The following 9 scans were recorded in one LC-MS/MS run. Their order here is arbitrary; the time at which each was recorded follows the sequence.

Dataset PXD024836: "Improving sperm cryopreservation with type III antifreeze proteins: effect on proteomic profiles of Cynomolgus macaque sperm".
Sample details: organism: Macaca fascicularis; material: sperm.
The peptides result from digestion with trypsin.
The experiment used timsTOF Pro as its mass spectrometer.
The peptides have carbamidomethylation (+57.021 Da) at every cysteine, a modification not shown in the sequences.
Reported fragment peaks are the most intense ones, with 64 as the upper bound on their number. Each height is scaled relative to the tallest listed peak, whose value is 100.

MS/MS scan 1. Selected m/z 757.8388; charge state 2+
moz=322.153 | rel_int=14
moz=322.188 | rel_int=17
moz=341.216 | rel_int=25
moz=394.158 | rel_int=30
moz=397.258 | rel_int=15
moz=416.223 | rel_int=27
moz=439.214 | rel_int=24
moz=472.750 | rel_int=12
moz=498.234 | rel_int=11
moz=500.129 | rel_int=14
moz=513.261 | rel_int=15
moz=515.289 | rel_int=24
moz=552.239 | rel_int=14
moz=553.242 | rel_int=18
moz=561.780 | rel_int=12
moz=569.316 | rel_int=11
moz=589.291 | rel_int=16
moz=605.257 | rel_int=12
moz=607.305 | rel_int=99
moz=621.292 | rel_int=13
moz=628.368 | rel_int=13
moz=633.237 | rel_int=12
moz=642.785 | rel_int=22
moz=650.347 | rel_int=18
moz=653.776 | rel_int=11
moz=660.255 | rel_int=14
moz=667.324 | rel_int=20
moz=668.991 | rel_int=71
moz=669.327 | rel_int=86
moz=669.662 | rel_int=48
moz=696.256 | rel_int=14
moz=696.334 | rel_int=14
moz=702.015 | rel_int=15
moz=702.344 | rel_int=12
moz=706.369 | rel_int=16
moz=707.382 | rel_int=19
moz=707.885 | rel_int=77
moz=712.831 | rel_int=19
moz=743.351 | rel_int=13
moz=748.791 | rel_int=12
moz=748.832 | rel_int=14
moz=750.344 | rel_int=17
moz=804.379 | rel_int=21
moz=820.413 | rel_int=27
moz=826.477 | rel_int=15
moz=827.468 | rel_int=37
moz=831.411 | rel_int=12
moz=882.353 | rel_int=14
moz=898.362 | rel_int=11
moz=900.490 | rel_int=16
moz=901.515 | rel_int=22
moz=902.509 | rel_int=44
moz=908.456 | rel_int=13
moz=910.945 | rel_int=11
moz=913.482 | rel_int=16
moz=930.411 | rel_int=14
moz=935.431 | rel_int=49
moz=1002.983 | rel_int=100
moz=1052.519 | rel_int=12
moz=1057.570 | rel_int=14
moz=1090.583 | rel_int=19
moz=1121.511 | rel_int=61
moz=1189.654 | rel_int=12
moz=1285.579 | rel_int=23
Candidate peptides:
- TEYWDNVPAEYK, 99%
Marked peaks:
  394.158 b3
  439.214 y3
  589.291 y5-H2O
  607.305 y5
  642.785 y10^2
  706.369 y6
  748.832 prec-H2O^2
  820.413 y7
  935.431 y8
  1121.511 y9
Retention time: 35.3 min

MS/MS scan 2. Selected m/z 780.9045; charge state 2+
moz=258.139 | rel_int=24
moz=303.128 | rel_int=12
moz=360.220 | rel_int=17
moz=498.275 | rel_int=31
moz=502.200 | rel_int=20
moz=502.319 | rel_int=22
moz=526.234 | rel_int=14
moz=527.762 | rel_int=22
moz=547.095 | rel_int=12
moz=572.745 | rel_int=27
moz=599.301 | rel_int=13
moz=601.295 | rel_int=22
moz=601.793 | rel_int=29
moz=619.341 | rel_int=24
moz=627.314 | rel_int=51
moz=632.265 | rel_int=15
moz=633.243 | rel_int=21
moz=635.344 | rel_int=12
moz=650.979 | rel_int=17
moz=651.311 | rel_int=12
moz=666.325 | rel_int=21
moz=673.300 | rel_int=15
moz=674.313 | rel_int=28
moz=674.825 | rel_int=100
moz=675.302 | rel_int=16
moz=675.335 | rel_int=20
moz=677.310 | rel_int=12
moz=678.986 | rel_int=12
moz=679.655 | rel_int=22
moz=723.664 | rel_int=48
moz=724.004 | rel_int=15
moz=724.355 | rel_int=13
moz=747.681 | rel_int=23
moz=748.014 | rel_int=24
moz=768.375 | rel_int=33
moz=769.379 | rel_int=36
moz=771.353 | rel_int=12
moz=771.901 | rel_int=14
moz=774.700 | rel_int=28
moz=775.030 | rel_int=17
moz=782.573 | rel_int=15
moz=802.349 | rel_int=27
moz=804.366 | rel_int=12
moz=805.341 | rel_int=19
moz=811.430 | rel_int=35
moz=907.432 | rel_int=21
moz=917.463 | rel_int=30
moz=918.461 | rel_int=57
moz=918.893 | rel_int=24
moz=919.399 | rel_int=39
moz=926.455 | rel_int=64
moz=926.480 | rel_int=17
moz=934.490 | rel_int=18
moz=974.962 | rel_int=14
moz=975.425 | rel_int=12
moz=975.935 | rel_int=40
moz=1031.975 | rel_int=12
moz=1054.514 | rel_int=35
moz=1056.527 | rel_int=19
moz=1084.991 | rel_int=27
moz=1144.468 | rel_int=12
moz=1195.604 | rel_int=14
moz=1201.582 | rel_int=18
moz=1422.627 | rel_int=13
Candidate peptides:
- LVFFQDAIEHVSR, 99%
Marked peaks:
  360.220 b3
  498.275 y4
  527.762 y9^2
  601.295 y10^2
  601.793 y10^2 iso1
  627.314 y5
  635.344 b5
  674.825 y11^2
  724.355 y12^2
  771.901 prec-H2O^2
  811.430 y7
  917.463 b8-NH3
  926.455 y8
  934.490 b8
  1054.514 y9
  1201.582 y10
Retention time: 50.2 min

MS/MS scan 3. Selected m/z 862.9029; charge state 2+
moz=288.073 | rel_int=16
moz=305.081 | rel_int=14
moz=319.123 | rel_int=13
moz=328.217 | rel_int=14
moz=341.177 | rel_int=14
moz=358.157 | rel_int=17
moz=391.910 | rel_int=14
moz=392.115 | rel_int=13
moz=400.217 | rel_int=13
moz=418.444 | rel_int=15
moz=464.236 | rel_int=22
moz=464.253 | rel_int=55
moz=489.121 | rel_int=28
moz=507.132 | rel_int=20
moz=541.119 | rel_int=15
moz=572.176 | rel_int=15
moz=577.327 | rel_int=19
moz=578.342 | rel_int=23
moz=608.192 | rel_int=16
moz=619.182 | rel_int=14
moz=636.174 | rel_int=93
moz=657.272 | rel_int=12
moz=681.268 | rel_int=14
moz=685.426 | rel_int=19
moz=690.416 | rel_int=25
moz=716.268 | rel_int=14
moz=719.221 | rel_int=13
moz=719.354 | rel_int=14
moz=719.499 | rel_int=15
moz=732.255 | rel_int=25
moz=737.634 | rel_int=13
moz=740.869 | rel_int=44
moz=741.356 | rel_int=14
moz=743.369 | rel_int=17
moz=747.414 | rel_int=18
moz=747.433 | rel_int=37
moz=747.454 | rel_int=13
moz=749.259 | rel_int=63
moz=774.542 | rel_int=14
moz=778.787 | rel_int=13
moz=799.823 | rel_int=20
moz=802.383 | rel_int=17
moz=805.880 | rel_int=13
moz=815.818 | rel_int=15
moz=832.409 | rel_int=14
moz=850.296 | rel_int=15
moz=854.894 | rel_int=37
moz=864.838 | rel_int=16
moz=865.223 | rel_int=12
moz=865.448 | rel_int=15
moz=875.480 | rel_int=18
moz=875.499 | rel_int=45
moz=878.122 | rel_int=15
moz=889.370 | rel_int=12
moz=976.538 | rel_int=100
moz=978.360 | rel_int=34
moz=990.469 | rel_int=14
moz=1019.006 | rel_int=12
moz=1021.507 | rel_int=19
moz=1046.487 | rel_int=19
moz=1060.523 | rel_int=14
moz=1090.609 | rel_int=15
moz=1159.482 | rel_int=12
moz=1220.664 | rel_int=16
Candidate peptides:
- DEM[Oxidation]DEITQGLISVMK, 99%
Marked peaks:
  358.157 internal DEI
  392.115 b3
  400.217 internal ITQG
  464.253 y4
  489.121 b4-H2O
  507.132 b4
  572.176 b5-CH4SO
  577.327 y5
  636.174 b5
  690.416 y6
  740.869 y13^2
  747.433 y7
  749.259 b6
  850.296 b7
  875.499 y8
  976.538 y9
  978.360 b8
Retention time: 64.9 min

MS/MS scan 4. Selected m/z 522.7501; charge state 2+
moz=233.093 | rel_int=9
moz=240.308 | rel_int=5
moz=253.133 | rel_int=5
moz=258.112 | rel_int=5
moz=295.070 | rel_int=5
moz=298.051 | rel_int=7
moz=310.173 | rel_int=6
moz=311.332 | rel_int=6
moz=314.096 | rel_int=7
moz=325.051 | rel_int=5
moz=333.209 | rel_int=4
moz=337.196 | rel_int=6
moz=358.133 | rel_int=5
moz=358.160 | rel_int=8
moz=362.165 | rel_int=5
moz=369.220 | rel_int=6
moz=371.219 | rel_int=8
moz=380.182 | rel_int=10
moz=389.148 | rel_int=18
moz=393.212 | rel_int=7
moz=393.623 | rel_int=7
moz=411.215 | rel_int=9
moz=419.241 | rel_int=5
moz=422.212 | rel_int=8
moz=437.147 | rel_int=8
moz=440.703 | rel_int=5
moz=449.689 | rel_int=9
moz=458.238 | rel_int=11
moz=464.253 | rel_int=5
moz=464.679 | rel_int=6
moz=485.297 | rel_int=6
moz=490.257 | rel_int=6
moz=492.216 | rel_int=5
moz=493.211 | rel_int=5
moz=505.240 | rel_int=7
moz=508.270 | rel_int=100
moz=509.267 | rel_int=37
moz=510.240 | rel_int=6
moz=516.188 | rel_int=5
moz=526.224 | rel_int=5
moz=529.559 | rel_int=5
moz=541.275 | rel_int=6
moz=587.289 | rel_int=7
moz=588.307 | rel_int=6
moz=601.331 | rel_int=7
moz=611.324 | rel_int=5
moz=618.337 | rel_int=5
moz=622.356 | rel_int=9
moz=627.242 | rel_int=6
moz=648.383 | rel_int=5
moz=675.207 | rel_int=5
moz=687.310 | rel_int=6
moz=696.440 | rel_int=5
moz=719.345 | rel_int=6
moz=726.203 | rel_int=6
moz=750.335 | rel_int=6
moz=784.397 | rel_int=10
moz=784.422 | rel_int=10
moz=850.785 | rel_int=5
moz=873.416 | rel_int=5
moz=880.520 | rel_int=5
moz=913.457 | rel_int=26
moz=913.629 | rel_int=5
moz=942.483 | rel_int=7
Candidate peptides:
- MEYLPTYK, 95%
Marked peaks:
  233.093 a2
  310.173 y2
  393.212 y3-H2O
  490.257 y4-H2O
  508.270 y4
  784.422 y6
  913.457 y7
Retention time: 27.2 min

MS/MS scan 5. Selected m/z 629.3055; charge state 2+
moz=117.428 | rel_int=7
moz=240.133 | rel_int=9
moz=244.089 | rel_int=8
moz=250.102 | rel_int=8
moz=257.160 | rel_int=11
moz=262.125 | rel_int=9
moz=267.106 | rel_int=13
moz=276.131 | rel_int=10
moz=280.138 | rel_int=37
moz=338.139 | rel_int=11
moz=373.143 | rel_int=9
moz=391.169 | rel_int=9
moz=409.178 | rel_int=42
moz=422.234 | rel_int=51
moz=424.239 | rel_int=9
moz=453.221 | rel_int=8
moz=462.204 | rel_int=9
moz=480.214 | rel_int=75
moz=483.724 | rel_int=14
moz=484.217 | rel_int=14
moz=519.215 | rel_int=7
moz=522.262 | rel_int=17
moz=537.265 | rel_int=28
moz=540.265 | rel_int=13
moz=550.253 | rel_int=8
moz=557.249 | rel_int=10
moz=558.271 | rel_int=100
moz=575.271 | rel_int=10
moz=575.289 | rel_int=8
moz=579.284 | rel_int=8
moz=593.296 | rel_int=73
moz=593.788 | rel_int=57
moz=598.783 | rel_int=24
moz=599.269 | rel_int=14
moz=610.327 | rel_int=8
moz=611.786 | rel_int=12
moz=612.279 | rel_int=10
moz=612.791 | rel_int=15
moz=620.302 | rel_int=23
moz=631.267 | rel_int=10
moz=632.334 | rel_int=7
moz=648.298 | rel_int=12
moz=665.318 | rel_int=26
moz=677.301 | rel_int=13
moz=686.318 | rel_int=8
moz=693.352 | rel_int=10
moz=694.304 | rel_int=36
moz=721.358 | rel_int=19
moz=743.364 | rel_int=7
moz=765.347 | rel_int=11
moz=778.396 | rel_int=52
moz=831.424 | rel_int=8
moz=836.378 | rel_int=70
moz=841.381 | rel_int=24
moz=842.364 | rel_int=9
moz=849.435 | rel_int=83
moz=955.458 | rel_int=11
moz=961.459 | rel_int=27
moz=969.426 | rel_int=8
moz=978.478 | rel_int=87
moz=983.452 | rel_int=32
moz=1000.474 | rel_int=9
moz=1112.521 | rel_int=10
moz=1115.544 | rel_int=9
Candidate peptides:
- AAHEALQDFQK, 99%
Marked peaks:
  244.089 internal QD
  262.125 b3-H2O
  267.106 internal HE
  276.131 internal FQ
  280.138 b3
  338.139 internal AHE
  391.169 b4-H2O
  409.178 b4
  422.234 y3
  462.204 b5-H2O
  480.214 b5
  519.215 internal QDFQ
  537.265 y4
  558.271 y9^2
  575.289 b6-H2O
  593.296 b6
  593.788 y10^2
  620.302 prec-H2O^2
  648.298 y5-NH3
  665.318 y5
  721.358 b7
  778.396 y6
  831.424 y7-H2O
  836.378 b8
  849.435 y7
  955.458 a9
  961.459 y8-NH3
  978.478 y8
  983.452 b9
  1115.544 y9
Retention time: 8.4 min

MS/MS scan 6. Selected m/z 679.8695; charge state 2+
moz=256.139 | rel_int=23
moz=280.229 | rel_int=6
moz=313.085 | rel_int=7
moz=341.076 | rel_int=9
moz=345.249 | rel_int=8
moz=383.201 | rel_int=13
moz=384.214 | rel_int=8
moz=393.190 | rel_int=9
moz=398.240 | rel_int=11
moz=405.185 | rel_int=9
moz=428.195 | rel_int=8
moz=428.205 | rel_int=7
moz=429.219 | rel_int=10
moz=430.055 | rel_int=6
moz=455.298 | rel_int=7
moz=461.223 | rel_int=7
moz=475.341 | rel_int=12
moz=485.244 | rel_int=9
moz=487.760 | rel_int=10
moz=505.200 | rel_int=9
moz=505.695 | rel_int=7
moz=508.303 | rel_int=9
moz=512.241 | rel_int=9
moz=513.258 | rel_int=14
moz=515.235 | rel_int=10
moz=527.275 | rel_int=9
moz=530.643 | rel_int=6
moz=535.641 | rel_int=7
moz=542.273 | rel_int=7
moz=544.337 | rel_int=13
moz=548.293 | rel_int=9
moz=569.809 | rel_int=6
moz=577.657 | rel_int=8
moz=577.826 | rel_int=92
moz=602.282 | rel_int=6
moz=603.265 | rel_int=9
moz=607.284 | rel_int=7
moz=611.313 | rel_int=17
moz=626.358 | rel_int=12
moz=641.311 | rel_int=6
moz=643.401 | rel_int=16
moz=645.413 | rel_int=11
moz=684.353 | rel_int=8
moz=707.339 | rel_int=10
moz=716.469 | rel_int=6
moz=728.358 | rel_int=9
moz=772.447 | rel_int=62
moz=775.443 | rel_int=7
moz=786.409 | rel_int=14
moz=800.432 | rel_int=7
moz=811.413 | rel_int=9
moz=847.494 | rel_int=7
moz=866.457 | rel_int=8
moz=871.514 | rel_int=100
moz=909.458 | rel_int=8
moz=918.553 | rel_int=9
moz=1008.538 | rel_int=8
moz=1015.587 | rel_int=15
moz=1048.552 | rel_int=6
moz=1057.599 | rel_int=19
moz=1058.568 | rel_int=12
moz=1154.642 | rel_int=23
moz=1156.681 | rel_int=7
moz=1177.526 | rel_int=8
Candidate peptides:
- GFPWVEVAQVVK, 99%
Marked peaks:
  345.249 y3
  383.201 internal PWV
  512.241 internal PWVE
  544.337 y5
  577.826 y10^2
  611.313 internal PWVEV
  643.401 y6
  772.447 y7
  871.514 y8
  1057.599 y9
  1154.642 y10
Retention time: 66.4 min

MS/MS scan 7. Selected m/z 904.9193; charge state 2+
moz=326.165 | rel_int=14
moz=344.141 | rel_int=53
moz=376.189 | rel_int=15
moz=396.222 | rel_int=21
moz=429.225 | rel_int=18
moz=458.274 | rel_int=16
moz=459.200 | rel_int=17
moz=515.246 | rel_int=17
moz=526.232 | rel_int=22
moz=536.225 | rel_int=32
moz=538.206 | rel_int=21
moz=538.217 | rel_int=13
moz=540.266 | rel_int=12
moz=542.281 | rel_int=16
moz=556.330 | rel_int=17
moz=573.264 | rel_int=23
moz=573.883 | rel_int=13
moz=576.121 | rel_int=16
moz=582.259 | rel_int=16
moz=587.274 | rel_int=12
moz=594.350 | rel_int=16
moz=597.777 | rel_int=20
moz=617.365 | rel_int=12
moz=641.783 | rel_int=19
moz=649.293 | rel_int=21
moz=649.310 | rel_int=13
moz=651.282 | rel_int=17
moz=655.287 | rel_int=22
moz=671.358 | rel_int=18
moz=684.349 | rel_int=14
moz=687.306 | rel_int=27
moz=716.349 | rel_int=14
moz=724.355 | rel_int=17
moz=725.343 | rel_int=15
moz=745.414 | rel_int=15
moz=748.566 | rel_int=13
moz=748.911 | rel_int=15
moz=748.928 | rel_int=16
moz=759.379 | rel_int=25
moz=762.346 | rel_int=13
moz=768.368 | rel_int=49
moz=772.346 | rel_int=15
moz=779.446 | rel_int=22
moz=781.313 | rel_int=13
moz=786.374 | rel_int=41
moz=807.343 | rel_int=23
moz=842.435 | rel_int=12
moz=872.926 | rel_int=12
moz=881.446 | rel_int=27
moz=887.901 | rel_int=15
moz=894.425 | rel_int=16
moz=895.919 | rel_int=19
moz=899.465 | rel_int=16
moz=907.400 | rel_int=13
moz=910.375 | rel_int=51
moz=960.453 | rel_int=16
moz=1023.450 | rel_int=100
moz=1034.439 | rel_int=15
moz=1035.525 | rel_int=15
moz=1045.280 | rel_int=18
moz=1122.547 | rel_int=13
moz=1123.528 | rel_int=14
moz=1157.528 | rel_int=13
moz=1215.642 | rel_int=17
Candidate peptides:
- IDDIETVINM[Oxidation]LCNSR, 99%
Marked peaks:
  344.141 b3
  376.189 y3
  459.200 internal DIET
  536.225 y4
  649.310 y5
  687.306 b6
  724.355 y12-H2O^2
  768.368 b7-H2O
  786.374 b7
  872.926 prec-CH4SO^2
  881.446 b8-H2O
  895.919 prec-H2O^2
  899.465 b8
  910.375 y7
  1023.450 y8
  1122.547 y9
Retention time: 67.2 min

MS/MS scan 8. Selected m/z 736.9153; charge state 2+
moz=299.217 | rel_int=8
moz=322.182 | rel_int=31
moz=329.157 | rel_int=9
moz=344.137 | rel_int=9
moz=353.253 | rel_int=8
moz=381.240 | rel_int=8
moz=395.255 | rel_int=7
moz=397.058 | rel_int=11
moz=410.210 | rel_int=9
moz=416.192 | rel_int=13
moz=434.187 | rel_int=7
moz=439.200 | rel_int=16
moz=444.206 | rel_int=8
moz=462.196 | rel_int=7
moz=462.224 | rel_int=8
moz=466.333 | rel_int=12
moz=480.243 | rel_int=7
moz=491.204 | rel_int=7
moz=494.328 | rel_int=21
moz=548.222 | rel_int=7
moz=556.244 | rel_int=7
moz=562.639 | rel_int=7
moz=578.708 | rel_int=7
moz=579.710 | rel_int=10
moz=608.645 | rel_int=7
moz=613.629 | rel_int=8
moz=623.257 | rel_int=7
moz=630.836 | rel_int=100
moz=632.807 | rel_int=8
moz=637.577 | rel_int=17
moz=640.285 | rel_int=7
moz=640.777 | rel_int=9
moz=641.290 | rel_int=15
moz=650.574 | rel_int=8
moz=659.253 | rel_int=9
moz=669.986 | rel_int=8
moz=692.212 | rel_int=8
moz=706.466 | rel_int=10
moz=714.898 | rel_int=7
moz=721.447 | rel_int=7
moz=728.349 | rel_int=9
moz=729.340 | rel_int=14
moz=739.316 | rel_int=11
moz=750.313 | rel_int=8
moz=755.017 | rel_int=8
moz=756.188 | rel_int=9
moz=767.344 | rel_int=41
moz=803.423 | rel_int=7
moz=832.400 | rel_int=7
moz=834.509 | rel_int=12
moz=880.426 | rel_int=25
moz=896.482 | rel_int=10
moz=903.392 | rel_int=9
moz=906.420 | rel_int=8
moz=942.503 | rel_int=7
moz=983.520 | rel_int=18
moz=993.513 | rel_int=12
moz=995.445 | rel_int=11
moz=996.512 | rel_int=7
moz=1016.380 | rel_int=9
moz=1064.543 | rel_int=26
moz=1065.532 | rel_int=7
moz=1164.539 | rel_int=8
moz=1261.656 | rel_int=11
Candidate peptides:
- VIPVALLQAMDFR, 99%
Marked peaks:
  322.182 y2
  494.328 internal PVALL
  630.836 y11^2
  750.313 y6-NH3
  767.344 y6
  880.426 y7
  993.513 y8
  1064.543 y9
Retention time: 77.6 min

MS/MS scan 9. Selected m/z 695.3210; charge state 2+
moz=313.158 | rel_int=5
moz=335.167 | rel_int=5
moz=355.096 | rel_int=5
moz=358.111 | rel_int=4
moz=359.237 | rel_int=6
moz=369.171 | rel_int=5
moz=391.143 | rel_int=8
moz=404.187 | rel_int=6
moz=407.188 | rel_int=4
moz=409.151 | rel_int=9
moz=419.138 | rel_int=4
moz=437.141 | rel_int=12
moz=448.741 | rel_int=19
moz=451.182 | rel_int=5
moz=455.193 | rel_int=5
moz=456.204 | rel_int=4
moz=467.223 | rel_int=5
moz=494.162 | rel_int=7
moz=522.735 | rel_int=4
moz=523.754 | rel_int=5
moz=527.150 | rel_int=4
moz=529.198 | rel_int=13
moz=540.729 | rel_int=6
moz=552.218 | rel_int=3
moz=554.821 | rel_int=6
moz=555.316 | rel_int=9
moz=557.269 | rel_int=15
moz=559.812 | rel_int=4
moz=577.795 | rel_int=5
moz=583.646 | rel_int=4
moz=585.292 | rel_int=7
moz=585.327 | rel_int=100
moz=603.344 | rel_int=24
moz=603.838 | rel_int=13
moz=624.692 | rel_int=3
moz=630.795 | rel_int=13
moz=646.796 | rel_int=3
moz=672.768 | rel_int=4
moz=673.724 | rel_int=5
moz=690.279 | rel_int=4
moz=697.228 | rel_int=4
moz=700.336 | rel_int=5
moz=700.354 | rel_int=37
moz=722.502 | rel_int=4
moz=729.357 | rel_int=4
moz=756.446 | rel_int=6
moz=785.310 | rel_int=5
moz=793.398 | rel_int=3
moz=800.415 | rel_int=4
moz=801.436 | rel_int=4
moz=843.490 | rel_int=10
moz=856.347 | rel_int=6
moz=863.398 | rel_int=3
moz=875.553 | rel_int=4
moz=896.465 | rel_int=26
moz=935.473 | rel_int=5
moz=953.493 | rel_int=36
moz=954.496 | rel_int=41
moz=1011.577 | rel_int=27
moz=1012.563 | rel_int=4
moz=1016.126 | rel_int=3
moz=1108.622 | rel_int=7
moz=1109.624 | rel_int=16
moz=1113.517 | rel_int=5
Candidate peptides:
- EFCGPVDPEIAR, 99%
Marked peaks:
  359.237 y3
  369.171 internal GPVD
  409.151 a3
  419.138 b3-H2O
  437.141 b3
  448.741 y8^2
  494.162 b4
  557.269 y10^2
  585.327 y5
  630.795 y11^2
  690.279 b6
  700.354 y6
  896.465 y8
  935.473 y9-H2O
  953.493 y9
  954.496 y9 iso1
  1113.517 y10
Retention time: 32.4 min